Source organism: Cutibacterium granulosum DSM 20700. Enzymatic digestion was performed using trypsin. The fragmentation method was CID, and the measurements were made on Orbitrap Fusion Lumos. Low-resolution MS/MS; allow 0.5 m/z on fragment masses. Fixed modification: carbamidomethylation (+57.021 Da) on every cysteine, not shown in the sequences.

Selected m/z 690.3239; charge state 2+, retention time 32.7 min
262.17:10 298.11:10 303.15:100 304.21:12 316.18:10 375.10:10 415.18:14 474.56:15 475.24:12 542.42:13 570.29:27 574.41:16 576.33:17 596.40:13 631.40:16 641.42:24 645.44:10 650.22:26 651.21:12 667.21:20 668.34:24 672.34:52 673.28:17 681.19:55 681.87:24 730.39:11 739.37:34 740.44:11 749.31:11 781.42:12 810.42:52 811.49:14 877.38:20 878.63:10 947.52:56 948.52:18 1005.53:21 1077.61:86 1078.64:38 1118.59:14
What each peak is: y2 = 303.15 | b3-H2O = 316.18 | b4-H2O = 415.18 | y8++ = 474.56 | y4 = 475.24 | b5 = 570.29 | y10++ = 574.41 | y5 = 576.33 | b6 = 641.42 | p-H2O++ = 681.19 | y6 = 739.37 | y6 M+1 = 740.44 | y7 = 810.42 | y7 M+1 = 811.49 | y8 = 947.52 | y8 M+1 = 948.52 | b10 = 1077.61 | b10 M+1 = 1078.64
Likeliest peptide: MTTVHAYTGDQR
Assignment confidence: 99%
Theoretical neutral mass: 1378.6299 Da | Backbone bonds with an ion: 7 of 11 | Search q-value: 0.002 | Protein: Glyceraldehyde-3-phosphate dehydrogenase (H641_06730, U1EWK7) | Residues: 176-187 | Peptide ends: one end was not made by the enzyme | Stretches of unproven order: M1-T2, T3-V4, G9-D10, Q11-R12